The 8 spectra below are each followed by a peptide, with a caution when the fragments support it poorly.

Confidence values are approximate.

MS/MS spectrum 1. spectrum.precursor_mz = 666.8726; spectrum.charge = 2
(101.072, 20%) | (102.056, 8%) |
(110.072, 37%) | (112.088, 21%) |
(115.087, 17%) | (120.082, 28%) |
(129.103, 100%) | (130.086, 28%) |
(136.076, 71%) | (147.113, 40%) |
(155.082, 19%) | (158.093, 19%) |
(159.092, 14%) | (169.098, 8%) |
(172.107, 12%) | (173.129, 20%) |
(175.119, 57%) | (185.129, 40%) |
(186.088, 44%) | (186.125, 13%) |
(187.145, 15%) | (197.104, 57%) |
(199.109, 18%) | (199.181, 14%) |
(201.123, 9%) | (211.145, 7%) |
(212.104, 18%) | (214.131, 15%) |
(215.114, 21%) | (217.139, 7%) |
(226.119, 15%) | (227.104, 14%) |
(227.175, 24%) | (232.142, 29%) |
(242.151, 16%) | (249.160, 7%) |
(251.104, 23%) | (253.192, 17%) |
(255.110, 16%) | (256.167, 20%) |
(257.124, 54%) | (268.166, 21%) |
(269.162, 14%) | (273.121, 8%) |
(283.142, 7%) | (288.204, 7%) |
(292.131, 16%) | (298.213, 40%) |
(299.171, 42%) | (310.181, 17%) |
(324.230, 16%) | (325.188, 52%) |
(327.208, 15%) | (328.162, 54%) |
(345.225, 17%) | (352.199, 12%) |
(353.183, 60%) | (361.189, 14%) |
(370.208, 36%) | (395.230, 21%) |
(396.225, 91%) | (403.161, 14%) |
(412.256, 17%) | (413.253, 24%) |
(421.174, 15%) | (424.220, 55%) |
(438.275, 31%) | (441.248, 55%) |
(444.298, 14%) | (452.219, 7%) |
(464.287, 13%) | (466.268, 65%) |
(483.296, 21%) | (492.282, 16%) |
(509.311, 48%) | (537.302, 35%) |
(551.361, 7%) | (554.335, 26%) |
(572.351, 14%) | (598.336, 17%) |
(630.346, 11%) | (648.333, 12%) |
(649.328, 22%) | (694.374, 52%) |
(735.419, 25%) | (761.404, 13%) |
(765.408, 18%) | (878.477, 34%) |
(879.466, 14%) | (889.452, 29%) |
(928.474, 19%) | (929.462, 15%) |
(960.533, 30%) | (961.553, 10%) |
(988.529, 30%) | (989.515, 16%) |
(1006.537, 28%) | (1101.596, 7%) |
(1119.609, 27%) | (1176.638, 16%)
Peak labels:
Imm-Q	101.072
Imm-R-NH3	112.088
Imm-Y	136.076
y1-NH3	158.093
y1	175.119
b2-NH3	197.104
b2	214.131
y2-NH3	215.114
y2	232.142
b3	327.208
y3	345.225
y4	444.298
y5	572.351
b5	598.336
y6	735.419
b6	761.404
y7	878.477
b7	889.452
a8	960.533
b8	988.529
y8-NH3	989.515
y8	1006.537
b9	1101.596
y9	1119.609
Peptide: GRLQE[+14.0157]YQVIGR
Confidence: 0.90
Calculated mass: 1331.7310 Da | Bond coverage: 9 of 10 | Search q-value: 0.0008 | Order not fixed by the main ion series: G1-R2

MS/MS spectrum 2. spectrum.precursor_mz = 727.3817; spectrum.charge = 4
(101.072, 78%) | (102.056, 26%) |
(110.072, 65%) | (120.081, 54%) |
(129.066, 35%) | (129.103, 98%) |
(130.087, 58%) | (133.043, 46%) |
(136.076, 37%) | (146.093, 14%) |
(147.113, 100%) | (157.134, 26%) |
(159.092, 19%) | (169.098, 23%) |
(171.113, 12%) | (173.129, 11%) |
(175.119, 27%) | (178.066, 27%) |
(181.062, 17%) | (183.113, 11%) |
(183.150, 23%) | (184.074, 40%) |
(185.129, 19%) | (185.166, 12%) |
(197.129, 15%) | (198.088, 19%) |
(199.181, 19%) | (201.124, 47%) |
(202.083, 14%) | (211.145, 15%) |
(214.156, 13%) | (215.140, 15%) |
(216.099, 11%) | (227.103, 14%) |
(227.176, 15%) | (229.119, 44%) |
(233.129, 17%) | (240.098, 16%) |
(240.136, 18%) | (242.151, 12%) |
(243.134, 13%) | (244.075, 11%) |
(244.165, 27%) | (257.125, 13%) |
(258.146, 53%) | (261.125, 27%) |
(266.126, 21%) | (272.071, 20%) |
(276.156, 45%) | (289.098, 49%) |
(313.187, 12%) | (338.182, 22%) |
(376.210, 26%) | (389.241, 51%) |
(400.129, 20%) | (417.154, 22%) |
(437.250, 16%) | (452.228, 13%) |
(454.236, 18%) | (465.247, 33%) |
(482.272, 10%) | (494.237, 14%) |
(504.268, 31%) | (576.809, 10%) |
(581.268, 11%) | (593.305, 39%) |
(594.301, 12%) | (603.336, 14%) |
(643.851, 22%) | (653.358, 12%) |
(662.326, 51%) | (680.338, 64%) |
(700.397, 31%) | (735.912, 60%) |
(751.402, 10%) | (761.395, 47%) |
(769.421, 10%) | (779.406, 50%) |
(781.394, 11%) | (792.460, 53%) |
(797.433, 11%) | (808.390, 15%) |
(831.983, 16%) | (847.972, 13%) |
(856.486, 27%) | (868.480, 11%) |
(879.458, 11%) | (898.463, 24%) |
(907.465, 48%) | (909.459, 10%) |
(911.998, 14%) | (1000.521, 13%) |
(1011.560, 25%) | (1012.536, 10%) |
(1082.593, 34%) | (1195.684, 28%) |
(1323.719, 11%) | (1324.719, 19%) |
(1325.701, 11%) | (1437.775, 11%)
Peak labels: nothing assigned
Peptide: no reliable match

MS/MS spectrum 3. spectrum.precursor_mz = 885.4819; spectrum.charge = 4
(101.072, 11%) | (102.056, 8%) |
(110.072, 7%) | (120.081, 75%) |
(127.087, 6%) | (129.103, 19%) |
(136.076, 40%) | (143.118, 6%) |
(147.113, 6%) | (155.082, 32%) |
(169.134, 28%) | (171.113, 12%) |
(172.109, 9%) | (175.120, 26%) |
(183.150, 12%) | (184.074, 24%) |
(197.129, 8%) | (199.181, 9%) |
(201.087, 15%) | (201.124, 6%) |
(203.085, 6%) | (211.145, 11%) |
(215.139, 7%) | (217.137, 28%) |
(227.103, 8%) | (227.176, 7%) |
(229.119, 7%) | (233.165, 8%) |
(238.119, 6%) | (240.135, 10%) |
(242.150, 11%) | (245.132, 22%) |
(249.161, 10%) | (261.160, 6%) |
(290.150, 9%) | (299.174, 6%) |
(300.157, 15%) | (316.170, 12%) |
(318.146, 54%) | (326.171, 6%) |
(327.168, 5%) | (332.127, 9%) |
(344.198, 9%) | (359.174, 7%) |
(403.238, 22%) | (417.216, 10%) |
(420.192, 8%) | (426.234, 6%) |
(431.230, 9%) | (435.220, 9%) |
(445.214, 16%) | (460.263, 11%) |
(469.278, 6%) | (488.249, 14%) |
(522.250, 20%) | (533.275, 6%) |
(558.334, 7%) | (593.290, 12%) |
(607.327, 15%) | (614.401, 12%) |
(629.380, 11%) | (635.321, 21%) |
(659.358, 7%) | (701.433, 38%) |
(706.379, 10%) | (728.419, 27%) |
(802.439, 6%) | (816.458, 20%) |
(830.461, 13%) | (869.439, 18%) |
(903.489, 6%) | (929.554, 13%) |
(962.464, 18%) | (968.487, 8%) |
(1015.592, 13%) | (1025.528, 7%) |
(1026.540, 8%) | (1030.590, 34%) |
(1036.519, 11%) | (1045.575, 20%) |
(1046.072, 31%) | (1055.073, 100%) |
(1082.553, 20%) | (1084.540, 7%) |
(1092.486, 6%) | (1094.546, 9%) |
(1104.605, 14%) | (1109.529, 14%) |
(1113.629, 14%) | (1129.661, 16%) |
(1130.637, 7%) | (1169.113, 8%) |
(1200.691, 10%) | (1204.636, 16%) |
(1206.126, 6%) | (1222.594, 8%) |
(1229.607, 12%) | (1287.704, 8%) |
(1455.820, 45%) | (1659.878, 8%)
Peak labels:
Imm-Q	101.072
Imm-F	120.081
Imm-Y	136.076
y1	175.120
b2	242.150
b3	299.174
internal-PGY	318.146
internal-PASA	327.168
y9^3	344.198
internal-PASAV	426.234
internal-LPGY	431.230
b5	469.278
internal-PGYIG	488.249
y5	614.401
internal-PGYIGF	635.321
y6	701.433
y14^2	728.419
y7	816.458
y16^2	830.461
y8	929.554
b9	962.464
y9	1030.590
y20^2	1045.575
y20^2 13C	1046.072
b10-NH3	1092.486
b10	1109.529
y10	1129.661
y11	1200.691
b11	1222.594
y12	1287.704
y14	1455.820
y16	1659.878
Peptide: LQGGLTYNDFLLLPGYIGFPASAVTLDSPITKR via the M+1 peak
Confidence: 0.99
Calculated mass: 3536.8919 Da | Bond coverage: 18 of 32 | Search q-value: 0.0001 | Order not fixed by the main ion series: L1-Q2, G4-L5, T6-D9, P14-I17, G18-F19, P20-A21, P29-K32

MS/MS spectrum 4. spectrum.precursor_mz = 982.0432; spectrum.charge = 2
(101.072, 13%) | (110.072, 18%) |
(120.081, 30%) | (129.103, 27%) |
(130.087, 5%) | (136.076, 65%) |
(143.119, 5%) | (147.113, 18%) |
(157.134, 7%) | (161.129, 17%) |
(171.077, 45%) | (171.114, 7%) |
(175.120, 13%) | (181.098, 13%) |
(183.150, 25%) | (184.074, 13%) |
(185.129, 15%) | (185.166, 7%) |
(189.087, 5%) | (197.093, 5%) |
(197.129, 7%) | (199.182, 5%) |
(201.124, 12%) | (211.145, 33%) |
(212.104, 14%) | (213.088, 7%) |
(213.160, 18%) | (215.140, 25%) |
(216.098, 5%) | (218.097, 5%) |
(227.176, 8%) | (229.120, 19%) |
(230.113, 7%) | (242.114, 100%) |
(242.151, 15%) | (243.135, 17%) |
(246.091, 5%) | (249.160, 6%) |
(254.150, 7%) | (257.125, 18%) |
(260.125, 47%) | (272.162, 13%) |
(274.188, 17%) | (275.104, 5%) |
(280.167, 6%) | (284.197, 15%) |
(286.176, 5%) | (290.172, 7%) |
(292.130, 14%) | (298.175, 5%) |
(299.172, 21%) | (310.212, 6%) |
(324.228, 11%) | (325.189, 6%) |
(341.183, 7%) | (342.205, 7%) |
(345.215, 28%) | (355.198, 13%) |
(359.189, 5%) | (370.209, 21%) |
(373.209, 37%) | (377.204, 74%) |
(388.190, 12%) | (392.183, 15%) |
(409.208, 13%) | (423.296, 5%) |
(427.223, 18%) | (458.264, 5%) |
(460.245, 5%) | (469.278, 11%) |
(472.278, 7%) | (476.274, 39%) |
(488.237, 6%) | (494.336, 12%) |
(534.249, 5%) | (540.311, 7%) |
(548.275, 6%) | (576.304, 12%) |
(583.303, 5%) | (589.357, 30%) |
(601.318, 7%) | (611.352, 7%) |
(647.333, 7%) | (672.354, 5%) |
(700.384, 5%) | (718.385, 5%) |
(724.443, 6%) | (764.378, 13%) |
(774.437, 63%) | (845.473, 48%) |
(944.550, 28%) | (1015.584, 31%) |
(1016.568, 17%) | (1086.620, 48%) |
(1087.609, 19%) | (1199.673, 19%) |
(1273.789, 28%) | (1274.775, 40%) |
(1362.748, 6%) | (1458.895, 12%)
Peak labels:
Imm-Q	101.072
y1-H2O	129.103
y1-NH3	130.087
Imm-Y	136.076
internal-AV-CO	143.119
y1	147.113
internal-AI-CO	157.134
b2-H2O	171.077
internal-AV	171.114
internal-AI	185.129
internal-IV-CO	185.166
b2	189.087
internal-VE-CO	201.124
internal-IV	213.160
internal-VE	229.120
b3-H2O	242.114
internal-QL	242.151
internal-AGQ	257.125
b3	260.125
y2-H2O	272.162
internal-AIV	284.197
internal-TAI	286.176
y2	290.172
internal-GQL	299.172
internal-IVE	342.205
a4	345.215
b4-H2O	355.198
y3-H2O	359.189
internal-AGQL	370.209
b4	373.209
y3	377.204
internal-VEY	392.183
y4-H2O	458.264
b5	472.278
y4	476.274
b6-H2O	583.303
y5	589.357
b6	601.318
y6-NH3	700.384
b7	764.378
y7	774.437
y8	845.473
y9	944.550
y10	1015.584
y11	1086.620
Peptide: STAIVEYIAAVAGQLVSE[+14.0157]K
Confidence: 0.90
Calculated mass: 1962.0674 Da | Bond coverage: 16 of 18 | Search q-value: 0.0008 | Order not fixed by the main ion series: S1-T2, G13-Q14

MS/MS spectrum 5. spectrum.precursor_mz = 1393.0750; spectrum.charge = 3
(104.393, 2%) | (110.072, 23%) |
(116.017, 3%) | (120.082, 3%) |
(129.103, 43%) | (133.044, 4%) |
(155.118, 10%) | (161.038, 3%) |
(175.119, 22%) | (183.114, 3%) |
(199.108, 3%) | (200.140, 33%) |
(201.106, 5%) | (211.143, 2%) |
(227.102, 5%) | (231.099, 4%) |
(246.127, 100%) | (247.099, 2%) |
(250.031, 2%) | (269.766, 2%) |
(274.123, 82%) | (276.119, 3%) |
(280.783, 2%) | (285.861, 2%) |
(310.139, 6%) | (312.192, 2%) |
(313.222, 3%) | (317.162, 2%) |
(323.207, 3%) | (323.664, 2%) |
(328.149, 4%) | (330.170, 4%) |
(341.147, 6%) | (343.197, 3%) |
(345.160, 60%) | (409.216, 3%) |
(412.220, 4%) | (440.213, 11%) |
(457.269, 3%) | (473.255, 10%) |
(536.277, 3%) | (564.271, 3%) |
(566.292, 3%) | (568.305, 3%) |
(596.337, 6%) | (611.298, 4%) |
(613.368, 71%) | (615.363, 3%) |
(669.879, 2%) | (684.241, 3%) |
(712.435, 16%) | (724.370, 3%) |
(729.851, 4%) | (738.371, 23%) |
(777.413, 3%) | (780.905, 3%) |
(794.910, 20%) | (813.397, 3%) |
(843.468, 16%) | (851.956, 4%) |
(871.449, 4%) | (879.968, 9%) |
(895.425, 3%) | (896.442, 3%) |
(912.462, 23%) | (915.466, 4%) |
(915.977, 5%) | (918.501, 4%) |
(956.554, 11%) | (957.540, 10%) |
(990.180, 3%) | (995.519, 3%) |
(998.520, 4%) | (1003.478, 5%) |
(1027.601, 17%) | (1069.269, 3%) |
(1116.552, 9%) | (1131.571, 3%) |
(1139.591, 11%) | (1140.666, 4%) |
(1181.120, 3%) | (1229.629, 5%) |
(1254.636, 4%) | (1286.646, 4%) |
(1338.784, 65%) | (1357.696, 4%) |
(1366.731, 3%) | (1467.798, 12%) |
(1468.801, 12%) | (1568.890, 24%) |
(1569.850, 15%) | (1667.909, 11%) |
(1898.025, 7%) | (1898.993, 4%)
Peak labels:
Imm-H	110.072
Imm-F	120.082
a1	133.044
y1	175.119
internal-PT	199.108
internal-AK	200.140
internal-PL	211.143
internal-PE	227.102
internal-ET	231.099
a2	246.127
b2	274.123
internal-PET-H2O	310.139
internal-PTL	312.192
internal-IAK	313.222
a3	317.162
internal-PET	328.149
internal-PEN	341.147
internal-LGAT	343.197
b3	345.160
internal-PENV	440.213
b4	473.255
y5-NH3	596.337
b11-H2O^2	611.298
y5	613.368
y6	712.435
b13-NH3^2	729.851
b13^2	738.371
b14^2	794.910
b7	813.397
y7	843.468
b16-NH3^2	871.449
b16^2	879.968
b8-NH3	895.425
b8	912.462
b17^2	915.466
y8	956.554
y9	1027.601
b21^2	1139.591
y10	1140.666
b22-H2O^2	1181.120
b23^2	1254.636
y12	1338.784
y13	1467.798
y27^2	1468.801
y14	1568.890
y15	1667.909
y17	1898.025
Peptide: C[+57.0215]IAKPENVPETVHLLGATTFVTEVTEPTLALMVPLLDR via the M+2 peak
Confidence: 0.99
Calculated mass: 4174.2058 Da | Bond coverage: 22 of 37 | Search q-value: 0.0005 | Order not fixed by the main ion series: C1-I2, P5-N7, P9-T11, V12-H13, L15-G16, T18-V21, T22-E23, P27-T28, P34-D37

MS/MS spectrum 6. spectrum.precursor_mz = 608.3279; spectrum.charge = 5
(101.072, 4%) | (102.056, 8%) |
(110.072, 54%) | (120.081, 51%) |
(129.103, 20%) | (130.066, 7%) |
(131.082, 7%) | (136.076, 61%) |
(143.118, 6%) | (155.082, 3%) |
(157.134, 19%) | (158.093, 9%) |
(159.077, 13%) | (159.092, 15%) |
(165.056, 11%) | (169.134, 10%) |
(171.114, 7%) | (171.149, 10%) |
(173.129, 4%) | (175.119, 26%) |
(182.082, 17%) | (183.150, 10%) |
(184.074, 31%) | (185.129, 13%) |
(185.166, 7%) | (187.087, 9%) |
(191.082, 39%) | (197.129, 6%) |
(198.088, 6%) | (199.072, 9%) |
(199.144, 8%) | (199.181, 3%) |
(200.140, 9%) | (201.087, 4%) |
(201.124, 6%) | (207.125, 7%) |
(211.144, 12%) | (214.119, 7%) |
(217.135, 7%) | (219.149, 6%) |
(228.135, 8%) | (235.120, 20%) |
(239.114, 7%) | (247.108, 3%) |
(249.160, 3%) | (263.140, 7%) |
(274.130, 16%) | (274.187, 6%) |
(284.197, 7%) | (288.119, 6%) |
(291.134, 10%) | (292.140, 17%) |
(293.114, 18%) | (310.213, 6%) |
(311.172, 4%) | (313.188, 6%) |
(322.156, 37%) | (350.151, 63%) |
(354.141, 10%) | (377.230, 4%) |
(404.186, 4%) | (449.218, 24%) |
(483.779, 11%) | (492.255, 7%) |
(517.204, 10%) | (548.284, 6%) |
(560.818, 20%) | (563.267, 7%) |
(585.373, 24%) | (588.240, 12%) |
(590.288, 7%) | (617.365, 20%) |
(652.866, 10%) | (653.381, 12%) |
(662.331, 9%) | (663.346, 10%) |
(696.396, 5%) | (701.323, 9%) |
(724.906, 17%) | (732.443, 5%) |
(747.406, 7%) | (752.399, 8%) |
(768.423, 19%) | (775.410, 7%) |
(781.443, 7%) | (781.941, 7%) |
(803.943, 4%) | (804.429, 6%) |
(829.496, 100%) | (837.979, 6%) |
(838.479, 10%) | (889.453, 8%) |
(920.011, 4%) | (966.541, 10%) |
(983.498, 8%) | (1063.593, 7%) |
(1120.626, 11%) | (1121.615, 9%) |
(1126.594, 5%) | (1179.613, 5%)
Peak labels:
Imm-H	110.072
Imm-F	120.081
internal-SA-CO	131.082
Imm-Y	136.076
internal-IG-CO	143.118
internal-GP	155.082
internal-LA-CO	157.134
y1-NH3	158.093
internal-SA	159.077
Imm-W	159.092
internal-IG	171.114
internal-VV-CO	171.149
y1	175.119
internal-LA	185.129
internal-VV	199.144
internal-NL-CO	200.140
internal-PH-CO	207.125
internal-VN	214.119
internal-NL	228.135
internal-PH	235.120
internal-TH	239.114
y2	274.187
internal-IIG	284.197
internal-ADT	288.119
internal-GPH	292.140
internal-VVN	313.188
a2	322.156
b2	350.151
internal-DTH	354.141
b3	449.218
y8^2	483.779
internal-DTHY	517.204
b4	548.284
y10^2	560.818
y5	585.373
y11^2	617.365
y12^2	652.866
b5	662.331
y13^2	696.396
y14^2	724.906
y6	732.443
b6	775.410
y15^2	781.443
y15^2 13C	781.941
y7	829.496
y16^2	837.979
y16^2 13C	838.479
y8	966.541
y9	1063.593
y10	1120.626
y22-NH3^2	1179.613
Peptide: YWVVNLADTHYIIGSAIGPHPFPTIVR via the M+1 peak
Confidence: 0.99
Calculated mass: 3035.6021 Da | Bond coverage: 19 of 26 | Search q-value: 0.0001 | Order not fixed by the main ion series: Y1-W2, A7-Y11, P23-I25

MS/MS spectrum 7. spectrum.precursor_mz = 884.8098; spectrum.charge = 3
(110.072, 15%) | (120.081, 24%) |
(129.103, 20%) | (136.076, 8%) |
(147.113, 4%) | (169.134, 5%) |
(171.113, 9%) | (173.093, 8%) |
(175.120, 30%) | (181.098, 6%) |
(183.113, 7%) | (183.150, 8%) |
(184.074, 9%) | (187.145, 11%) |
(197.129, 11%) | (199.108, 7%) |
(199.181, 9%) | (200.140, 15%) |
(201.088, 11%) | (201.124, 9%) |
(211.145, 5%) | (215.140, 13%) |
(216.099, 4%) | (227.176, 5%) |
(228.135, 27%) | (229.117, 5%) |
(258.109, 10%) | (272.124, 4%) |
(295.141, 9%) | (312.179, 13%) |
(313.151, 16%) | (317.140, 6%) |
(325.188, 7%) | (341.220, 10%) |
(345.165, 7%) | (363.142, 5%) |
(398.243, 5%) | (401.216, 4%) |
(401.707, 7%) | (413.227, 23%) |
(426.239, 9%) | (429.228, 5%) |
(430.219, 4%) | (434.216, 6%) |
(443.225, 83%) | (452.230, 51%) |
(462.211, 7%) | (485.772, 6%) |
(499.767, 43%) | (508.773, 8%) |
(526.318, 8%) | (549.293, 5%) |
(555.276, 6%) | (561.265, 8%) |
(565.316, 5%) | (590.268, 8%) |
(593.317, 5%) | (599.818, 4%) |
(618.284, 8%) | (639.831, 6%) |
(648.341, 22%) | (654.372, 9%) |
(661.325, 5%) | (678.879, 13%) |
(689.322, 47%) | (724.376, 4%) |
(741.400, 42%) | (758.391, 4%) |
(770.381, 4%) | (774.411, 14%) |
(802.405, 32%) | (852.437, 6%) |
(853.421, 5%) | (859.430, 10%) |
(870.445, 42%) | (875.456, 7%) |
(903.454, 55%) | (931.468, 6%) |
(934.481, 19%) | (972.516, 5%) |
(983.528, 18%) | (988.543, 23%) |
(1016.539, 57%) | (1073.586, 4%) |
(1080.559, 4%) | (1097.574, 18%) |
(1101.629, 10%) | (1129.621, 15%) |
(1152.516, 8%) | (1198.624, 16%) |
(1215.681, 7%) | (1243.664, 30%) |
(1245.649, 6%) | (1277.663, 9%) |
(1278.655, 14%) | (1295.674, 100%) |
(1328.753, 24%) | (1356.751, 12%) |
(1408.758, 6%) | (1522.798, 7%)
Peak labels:
Imm-H	110.072
Imm-F	120.081
internal-PT-CO	171.113
y1	175.120
internal-PT-H2O	181.098
internal-LP-CO	183.150
internal-IT-CO	187.145
internal-IT-H2O	197.129
internal-PT	199.108
internal-II-CO	199.181
internal-IN-CO	200.140
internal-LP	211.145
internal-IT	215.140
internal-TN	216.099
internal-II	227.176
internal-IN	228.135
internal-PTN-H2O	295.141
y2	312.179
internal-PTN	313.151
b2	317.140
internal-NLP	325.188
internal-IIN	341.220
b6^2	345.165
b7^2	401.707
y3	413.227
internal-NLPT	426.239
b8-H2O^2	443.225
b8^2	452.230
b9-H2O^2	499.767
b9^2	508.773
y9^2	549.293
internal-PTNLE	555.276
b4	561.265
b10^2	565.316
y10^2	599.818
b5	618.284
y11-NH3^2	639.831
y11^2	648.341
y5	654.372
a6	661.325
b12^2	678.879
b6	689.322
y6-NH3	724.376
y6	741.400
a7	774.411
b7	802.405
y7-H2O	852.437
y7-NH3	853.421
y7	870.445
a8	875.456
b8	903.454
y8	983.528
a9	988.543
b9	1016.539
y9	1097.574
a10	1101.629
b10	1129.621
y10	1198.624
b11	1243.664
y11-H2O	1277.663
y11-NH3	1278.655
y11	1295.674
a12	1328.753
b12	1356.751
y12	1408.758
y13	1522.798
Peptide: RC[+57.0215]PFGAITIINLPTNLESQITHR via the M+1 peak
Confidence: 0.99
Calculated mass: 2650.4013 Da | Bond coverage: 19 of 22 | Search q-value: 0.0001 | Order not fixed by the main ion series: R1-C2, P3-F4, Q19-I20

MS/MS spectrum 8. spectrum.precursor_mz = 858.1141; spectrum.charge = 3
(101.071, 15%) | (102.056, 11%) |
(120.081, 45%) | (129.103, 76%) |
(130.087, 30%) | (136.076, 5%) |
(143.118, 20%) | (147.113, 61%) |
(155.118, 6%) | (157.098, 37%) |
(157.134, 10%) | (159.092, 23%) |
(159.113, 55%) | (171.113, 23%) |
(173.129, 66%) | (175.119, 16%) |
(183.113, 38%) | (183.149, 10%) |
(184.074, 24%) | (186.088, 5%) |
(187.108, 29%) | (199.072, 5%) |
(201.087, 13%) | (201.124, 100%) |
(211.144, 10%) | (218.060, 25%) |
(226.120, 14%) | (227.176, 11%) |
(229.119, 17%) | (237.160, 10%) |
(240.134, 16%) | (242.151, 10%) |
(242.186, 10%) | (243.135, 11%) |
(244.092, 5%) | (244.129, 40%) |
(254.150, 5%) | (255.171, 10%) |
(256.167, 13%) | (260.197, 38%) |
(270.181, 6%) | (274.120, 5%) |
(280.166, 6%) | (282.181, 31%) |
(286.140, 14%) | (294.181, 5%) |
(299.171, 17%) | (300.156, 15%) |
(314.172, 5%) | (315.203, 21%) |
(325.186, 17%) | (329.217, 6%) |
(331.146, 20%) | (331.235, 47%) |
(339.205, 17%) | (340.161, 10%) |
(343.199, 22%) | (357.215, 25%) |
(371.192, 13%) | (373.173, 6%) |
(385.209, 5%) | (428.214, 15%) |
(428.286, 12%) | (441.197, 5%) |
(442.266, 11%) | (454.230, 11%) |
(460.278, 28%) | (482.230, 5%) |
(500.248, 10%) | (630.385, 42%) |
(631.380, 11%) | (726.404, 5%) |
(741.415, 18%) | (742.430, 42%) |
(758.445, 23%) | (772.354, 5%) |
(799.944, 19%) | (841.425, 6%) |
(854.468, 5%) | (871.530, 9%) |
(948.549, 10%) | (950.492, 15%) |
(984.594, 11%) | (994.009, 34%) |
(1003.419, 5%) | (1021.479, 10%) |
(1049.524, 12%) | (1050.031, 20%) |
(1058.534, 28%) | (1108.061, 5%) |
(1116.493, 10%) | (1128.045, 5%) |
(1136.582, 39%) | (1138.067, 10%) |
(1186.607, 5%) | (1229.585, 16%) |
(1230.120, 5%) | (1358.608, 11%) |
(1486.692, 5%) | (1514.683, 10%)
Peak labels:
Imm-Q	101.071
Imm-E	102.056
y1-H2O	129.103
y1-NH3	130.087
internal-GL-CO	143.118
y1	147.113
internal-VG	157.098
Imm-W	159.092
internal-SV-CO	159.113
internal-GL	171.113
a2	173.129
b2-H2O	183.113
internal-QG	186.088
internal-SV	187.108
internal-EA	201.087
b2	201.124
internal-SVG-H2O	226.120
internal-LI	227.176
internal-VE	229.119
internal-IQ	242.151
y2-H2O	242.186
internal-LE	243.135
internal-SVG	244.129
internal-VGV	256.167
y2	260.197
internal-SW	274.120
b3-H2O	282.181
internal-GVE	286.140
internal-IQG	299.171
internal-GLE	300.156
internal-LEA	314.172
a4	329.217
y3	331.235
b4-H2O	339.205
internal-SVGV	343.199
b4	357.215
internal-GLEA	371.192
internal-GVES	373.173
internal-VGVE	385.209
internal-QGLE	428.214
y4-H2O	442.266
y4	460.278
internal-DDLR	500.248
y6	630.385
y7-NH3	741.415
y13^2	742.430
y7	758.445
y14^2	799.944
y8	871.530
y16^2	950.492
y17^2	994.009
y18-H2O^2	1049.524
y18-NH3^2	1050.031
y18^2	1058.534
y19^2	1108.061
y20^2	1136.582
Peptide: ISVGVESWDDLRDDLIQGLEALK via the M+1 peak
Confidence: 0.99
Calculated mass: 2570.3228 Da | Bond coverage: 15 of 22 | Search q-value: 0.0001 | Order not fixed by the main ion series: I1-S2, W8-D9, L11-L15, G18-L19

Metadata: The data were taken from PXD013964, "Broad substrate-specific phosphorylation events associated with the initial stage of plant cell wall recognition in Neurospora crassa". The sample is from Neurospora crassa. The sample: strain: FGSC 2489; genotype: wild type; medium: Vogel's salts, pre-grown on 2% sucrose; treatment: cellobiose; dose: 0.5%; time: 2 minute. Proteins were subjected to digestion with trypsin. Mass spectrometer used: Q Exactive.